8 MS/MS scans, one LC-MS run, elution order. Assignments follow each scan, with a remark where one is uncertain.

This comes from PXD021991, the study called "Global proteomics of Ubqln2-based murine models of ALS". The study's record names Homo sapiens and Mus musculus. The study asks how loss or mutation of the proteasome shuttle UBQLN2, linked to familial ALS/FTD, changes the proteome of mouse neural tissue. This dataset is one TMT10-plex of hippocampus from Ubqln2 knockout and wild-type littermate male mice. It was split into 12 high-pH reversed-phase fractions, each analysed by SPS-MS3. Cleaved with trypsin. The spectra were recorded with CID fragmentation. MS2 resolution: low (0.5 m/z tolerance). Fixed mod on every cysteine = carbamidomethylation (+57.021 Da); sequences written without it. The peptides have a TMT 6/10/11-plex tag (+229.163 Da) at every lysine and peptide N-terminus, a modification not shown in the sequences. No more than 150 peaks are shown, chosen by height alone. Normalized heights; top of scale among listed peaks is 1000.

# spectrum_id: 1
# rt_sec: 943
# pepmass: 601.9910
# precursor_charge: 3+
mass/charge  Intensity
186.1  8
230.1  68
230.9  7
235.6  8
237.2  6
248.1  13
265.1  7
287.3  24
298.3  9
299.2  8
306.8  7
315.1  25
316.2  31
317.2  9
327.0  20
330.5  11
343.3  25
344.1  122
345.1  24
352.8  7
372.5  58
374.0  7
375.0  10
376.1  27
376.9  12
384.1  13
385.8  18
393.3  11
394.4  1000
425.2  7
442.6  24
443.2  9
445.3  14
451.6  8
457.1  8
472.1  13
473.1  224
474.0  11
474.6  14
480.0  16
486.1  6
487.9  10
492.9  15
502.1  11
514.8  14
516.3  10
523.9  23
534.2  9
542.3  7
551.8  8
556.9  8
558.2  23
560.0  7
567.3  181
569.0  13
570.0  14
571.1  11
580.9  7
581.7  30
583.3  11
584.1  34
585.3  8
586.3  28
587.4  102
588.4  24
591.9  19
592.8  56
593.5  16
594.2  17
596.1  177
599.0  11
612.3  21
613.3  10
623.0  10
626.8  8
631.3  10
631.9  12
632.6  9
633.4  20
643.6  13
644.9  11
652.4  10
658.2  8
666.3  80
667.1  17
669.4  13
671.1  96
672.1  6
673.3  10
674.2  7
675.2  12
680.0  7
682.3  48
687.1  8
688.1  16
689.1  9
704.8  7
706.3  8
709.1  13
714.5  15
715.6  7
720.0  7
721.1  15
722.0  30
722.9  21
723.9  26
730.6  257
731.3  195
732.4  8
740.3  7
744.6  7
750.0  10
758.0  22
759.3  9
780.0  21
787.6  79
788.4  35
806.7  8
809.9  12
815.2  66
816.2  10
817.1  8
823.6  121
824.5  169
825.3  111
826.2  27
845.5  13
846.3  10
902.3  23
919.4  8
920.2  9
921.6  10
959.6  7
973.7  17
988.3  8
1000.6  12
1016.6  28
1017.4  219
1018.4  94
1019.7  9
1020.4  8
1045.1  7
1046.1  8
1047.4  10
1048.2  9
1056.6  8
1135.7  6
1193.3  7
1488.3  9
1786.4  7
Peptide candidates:
* NPTESSGN[Deamidated]TGRPK	99%
Order taken from the database: T3-E4, S6-N8, T9-G10
Annotated peaks: 394.4 is y5^2+; 730.6 is y12^2+; 473.1 is y2; 1017.4 is b8; 567.3 is y9^2+; 596.1 is parent-H2O^3+; 344.1 is b1; 671.1 is b4; 1018.4 is b8 iso1; 666.3 is b11^2+; 787.6 is y5; 682.3 is y11^2+; 788.4 is y5 iso1; 316.2 is a1; 722.0 is y12-H2O^2+; 376.1 is y1; 315.1 is y3^2+; 558.2 is y9-H2O^2+; 523.9 is y8^2+; 612.3 is y3-NH3; 474.0 is y2 iso1; 613.3 is y3-NH3 iso1; 672.1 is b4 iso1

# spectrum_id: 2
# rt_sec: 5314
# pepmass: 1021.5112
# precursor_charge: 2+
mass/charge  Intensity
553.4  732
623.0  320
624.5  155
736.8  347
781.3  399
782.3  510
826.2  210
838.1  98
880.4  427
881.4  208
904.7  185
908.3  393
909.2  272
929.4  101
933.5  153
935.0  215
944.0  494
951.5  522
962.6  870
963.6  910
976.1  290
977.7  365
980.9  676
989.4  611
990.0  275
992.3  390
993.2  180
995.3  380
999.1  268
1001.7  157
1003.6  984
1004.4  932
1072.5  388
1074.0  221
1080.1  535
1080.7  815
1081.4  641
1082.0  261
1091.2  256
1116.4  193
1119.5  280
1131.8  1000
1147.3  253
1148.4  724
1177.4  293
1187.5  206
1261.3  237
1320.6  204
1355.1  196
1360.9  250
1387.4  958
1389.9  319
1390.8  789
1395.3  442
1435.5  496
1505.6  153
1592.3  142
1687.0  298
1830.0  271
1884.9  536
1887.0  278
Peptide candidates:
* CYVELGEPQ[Deamidated]EACK	70%
* CYVELGEPQEACK isolated at M+1	20%
Deamidation and a 13C precursor both add about 1 Da.
Annotated peaks (best match): 962.6 is y6; 1080.7 is b7; 1390.8 is y10; 553.4 is b2; 1148.4 is y8; 951.5 is b6; 781.3 is b4; 624.5 is a3; 933.5 is b6-H2O

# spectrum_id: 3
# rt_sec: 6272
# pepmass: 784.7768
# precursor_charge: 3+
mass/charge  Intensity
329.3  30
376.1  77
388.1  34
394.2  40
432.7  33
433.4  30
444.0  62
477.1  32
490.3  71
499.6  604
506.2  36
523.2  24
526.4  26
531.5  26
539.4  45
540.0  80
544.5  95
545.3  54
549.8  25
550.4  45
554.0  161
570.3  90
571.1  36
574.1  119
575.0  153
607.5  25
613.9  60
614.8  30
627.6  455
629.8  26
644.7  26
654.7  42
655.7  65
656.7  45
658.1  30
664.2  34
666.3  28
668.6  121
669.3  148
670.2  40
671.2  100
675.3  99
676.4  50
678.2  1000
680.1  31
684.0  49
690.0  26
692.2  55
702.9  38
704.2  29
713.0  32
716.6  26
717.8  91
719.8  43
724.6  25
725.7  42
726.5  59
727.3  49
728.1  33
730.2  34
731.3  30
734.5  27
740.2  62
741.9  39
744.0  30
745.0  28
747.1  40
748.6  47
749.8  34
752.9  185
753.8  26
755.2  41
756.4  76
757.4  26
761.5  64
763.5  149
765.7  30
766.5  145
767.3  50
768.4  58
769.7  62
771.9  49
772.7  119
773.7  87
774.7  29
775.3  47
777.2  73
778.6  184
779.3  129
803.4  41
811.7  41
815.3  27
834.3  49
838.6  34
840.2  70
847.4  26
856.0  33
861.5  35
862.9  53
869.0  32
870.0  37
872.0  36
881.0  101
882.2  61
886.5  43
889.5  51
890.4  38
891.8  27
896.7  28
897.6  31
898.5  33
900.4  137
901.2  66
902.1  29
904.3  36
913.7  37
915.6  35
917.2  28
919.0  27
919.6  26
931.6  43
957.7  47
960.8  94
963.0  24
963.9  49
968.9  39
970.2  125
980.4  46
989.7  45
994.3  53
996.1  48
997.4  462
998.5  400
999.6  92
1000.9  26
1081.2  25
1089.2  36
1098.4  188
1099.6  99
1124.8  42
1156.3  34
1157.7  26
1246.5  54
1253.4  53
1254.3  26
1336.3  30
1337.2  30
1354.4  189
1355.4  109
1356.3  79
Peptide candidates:
* QVLPSGASHFTPPQTPTK isolated at M+1	99%
Order taken from the database: Q1-L3, P4-H9, P13-Q14
Annotated peaks: 678.2 is b11^2+; 499.6 is y7^2+; 997.4 is y7; 627.6 is b10^2+; 1354.4 is b11; 1098.4 is y8; 778.6 is parent-H2O^3+; 554.0 is b9^2+; 900.4 is y6; 668.6 is b11-H2O^2+; 574.1 is y3; 1355.4 is b11 iso1; 675.3 is y4; 544.5 is b9-H2O^2+; 717.8 is b12-NH3^2+ or b12-H2O^2+; 570.3 is b3; 376.1 is y1; 901.2 is y6 iso1; 1253.4 is b10; 676.4 is y4 iso1; 571.1 is b3 iso1; 477.1 is y2; 1254.3 is b10 iso1

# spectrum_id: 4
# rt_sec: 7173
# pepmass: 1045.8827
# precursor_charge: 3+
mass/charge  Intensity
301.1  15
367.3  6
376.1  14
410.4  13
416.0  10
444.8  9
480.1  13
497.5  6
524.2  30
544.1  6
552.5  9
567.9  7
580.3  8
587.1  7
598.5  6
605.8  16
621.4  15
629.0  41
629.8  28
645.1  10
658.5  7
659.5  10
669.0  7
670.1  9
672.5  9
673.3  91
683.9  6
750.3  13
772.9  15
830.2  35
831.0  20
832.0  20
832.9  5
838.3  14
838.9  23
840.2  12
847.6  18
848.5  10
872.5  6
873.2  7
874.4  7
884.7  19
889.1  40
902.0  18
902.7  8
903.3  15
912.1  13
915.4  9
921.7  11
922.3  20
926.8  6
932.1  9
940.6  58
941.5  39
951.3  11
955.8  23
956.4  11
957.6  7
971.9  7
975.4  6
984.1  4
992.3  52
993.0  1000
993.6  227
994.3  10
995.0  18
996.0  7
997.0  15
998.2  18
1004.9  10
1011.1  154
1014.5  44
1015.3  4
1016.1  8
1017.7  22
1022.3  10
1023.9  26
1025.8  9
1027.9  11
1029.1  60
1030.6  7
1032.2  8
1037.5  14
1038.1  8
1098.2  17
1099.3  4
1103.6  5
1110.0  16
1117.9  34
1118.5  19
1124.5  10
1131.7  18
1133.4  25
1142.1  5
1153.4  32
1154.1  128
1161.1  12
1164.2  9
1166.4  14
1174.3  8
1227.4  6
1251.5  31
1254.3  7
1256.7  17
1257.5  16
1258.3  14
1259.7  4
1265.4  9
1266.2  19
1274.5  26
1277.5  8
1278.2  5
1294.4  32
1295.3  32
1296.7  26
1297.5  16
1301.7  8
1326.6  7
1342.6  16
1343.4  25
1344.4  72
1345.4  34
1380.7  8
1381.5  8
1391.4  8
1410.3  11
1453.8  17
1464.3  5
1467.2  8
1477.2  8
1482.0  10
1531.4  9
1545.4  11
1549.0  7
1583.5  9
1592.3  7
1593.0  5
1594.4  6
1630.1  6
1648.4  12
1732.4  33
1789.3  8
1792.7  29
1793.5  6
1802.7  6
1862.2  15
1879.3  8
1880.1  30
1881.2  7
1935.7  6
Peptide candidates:
* GELETLGTTYPAETVSPGSNAPQTGAK isolated at M+1	45%
* GELETLGTTYPAETVSPGSN[Deamidated]APQTGAK	15%
Deamidation and a 13C precursor both add about 1 Da.
Annotated peaks (best match): 993.6 is y18-H2O^2+; 629.0 is y11^2+; 1117.9 is b20^2+; 1153.4 is b21^2+

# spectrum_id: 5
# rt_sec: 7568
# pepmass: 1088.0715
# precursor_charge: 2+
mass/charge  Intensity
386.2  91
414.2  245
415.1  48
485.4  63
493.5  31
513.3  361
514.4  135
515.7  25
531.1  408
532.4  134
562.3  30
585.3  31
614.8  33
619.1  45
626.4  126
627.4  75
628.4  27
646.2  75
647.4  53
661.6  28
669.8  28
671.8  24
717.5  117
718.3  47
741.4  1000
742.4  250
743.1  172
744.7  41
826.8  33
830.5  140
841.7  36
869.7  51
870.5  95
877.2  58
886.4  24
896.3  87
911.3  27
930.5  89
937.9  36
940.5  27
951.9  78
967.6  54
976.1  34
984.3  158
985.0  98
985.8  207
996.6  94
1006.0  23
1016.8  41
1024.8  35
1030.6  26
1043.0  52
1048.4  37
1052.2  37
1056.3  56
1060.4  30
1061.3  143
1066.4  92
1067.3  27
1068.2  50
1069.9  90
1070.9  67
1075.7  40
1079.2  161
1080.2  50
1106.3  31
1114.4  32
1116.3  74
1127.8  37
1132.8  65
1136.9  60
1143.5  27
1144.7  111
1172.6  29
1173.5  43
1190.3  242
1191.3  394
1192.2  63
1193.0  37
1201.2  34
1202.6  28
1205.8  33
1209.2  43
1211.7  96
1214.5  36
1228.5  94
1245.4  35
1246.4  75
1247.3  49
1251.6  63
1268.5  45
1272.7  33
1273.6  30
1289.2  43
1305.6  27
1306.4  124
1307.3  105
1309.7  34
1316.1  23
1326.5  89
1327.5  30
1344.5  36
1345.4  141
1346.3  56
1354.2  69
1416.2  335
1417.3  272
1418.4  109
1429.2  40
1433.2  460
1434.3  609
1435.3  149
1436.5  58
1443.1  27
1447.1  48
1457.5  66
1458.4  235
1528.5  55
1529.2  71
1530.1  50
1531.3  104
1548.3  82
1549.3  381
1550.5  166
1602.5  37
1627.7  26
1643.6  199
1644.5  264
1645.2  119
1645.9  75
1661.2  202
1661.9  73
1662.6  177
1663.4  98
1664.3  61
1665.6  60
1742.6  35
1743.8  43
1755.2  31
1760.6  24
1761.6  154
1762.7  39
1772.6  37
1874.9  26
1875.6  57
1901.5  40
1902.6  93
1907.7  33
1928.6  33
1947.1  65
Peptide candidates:
* ALVLDQDCTVLADQEVR isolated at M+1	60%
* ALVLDQDCTVLADQ[Deamidated]EVR	30%
* ALVLDQ[Deamidated]DCTVLADQEVR	5%
Deamidation and a 13C precursor both add about 1 Da.
Annotated peaks (best match): 741.4 is b5; 531.1 is y4; 513.3 is b3; 1644.5 is y14-NH3; 742.4 is b5 iso1; 414.2 is b2; 1190.3 is y10; 1643.6 is b13; 984.3 is b7; 830.5 is y7; 514.4 is b3 iso1; 626.4 is b4; 717.5 is y12^2+ or y6; 1228.5 is b9-NH3; 386.2 is a2; 1326.5 is b10-H2O; 1548.3 is y13; 646.2 is y5; 1457.5 is b11; 1528.5 is b12; 415.1 is b2 iso1; 1344.5 is b10; 1245.4 is b9; 1742.6 is y15-H2O; 911.3 is y8-H2O; 1760.6 is y15

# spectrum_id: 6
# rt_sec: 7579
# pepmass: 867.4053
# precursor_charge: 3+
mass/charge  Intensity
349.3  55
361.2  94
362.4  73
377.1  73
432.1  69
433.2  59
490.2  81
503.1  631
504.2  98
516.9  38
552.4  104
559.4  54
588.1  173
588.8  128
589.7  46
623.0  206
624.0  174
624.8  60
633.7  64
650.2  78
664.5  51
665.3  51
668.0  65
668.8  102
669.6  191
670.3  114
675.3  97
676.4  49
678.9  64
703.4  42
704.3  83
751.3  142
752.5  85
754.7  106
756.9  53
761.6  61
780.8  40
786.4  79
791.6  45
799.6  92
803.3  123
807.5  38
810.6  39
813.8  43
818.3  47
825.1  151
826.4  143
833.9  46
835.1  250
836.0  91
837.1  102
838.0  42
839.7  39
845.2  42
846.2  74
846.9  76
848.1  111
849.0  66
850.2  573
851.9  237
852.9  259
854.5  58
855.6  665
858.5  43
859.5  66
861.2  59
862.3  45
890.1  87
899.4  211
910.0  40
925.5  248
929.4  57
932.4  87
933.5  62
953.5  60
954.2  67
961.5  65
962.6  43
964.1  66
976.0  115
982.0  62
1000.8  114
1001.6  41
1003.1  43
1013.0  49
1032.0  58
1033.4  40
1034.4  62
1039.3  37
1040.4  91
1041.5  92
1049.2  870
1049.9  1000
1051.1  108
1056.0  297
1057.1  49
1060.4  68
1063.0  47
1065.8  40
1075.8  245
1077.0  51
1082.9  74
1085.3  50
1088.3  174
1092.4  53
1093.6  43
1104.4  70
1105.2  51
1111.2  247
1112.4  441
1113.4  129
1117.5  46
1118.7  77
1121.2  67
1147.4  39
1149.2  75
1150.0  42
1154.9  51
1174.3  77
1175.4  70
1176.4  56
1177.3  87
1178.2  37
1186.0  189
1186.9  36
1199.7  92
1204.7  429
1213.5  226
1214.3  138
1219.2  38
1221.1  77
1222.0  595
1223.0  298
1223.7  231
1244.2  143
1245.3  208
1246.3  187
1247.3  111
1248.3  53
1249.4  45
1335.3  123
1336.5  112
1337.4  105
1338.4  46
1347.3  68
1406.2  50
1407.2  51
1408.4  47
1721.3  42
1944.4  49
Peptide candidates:
* FLCTPLAAACPSGAEQGDAAGER with a sodium ion in place of a proton (+21.982 Da); the site is not settled	90%
Annotated peaks: 1049.9 is b18^2+; 503.1 is y5; 1112.4 is y22^2+; 1204.7 is b22-H2O^2+; 1056.0 is y21^2+; 925.5 is y19^2+; 1213.5 is b22^2+; 899.4 is b15^2+; 803.3 is y8; 976.0 is y20^2+; 504.2 is y5 iso1; 675.3 is y7; 361.2 is y3; 490.2 is b2; 650.2 is b3; 377.1 is b1; 432.1 is y4; 961.5 is b6; 349.3 is a1; 676.4 is y7 iso1; 962.6 is b6 iso1

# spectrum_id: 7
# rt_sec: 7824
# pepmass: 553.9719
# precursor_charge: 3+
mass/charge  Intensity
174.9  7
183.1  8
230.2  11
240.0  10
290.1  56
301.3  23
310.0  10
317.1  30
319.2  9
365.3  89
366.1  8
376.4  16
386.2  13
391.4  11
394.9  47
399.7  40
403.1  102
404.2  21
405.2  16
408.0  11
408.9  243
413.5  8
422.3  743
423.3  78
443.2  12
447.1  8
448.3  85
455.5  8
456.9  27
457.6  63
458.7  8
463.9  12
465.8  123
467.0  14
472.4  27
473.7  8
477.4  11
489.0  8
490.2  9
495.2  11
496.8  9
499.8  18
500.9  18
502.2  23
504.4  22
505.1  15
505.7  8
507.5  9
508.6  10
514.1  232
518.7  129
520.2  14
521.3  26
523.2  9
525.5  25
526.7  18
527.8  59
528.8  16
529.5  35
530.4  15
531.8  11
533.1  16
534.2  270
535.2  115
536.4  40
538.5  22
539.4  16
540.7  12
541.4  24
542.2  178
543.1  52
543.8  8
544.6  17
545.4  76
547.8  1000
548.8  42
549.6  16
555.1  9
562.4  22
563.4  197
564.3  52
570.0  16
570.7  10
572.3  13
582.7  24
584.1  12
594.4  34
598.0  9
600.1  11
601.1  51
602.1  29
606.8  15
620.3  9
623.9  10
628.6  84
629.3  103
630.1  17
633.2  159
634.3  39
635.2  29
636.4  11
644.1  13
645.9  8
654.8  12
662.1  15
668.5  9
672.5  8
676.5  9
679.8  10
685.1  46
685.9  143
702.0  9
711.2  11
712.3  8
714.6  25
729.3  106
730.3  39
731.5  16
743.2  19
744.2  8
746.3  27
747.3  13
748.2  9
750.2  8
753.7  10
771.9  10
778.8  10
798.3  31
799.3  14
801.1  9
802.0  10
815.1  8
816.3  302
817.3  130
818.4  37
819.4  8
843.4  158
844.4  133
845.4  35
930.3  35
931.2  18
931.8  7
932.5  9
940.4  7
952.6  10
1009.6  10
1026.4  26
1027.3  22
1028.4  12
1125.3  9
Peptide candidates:
* EIEQSPLVMLDR isolated at M+1	99%
Order taken from the database: E1-I2, D11-R12
Annotated peaks: 547.8 is parent-H2O^3+; 422.3 is y7^2+; 816.3 is b5; 534.2 is y4; 408.9 is b5^2+; 514.1 is b7^2+; 563.4 is b8^2+; 633.2 is y5; 843.4 is y7; 685.9 is b10^2+; 817.3 is b5 iso1; 465.8 is y8^2+; 535.2 is y4 iso1; 729.3 is b4; 629.3 is b9^2+; 403.1 is y3; 448.3 is b6-H2O^2+; 290.1 is y2; 601.1 is b3; 634.3 is y5 iso1; 730.3 is b4 iso1; 594.4 is y10^2+; 798.3 is b5-H2O; 317.1 is y5^2+; 472.4 is b2; 746.3 is y6; 1026.4 is b7; 404.2 is y3 iso1; 799.3 is b5-H2O iso1; 747.3 is y6 iso1

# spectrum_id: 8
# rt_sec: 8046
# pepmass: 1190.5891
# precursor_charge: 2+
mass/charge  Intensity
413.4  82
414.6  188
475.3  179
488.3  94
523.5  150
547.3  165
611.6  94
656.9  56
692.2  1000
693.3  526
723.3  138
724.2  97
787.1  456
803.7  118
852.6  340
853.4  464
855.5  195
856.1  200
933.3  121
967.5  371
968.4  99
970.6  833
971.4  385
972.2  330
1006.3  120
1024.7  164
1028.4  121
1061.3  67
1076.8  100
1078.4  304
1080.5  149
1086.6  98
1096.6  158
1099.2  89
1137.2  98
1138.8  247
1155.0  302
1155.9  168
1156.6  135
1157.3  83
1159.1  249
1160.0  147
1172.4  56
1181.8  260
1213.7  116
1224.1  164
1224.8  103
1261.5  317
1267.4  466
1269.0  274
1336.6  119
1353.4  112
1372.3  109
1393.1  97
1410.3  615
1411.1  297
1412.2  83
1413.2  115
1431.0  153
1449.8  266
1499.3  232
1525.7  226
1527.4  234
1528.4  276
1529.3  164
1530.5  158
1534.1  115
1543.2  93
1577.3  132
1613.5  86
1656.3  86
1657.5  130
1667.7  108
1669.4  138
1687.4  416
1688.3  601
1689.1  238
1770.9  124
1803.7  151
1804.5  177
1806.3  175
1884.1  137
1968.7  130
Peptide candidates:
* ALYDYDGQEQ[Deamidated]DELSFK	75%
* ALYDYDGQ[Deamidated]EQDELSFK	25%
Localization is not certain.
Annotated peaks (best match): 692.2 is b4; 970.6 is b6; 693.3 is b4 iso1; 971.4 is b6 iso1; 967.5 is y6; 852.6 is y5; 1181.8 is parent-H2O^2+; 1525.7 is y11; 855.5 is b5; 1804.5 is y13 iso1; 1096.6 is y7; 1803.7 is y13; 523.5 is y2; 723.3 is y4; 1657.5 is b12; 1770.9 is b13; 1336.6 is y9-NH3; 1353.4 is y9; 968.4 is y6 iso1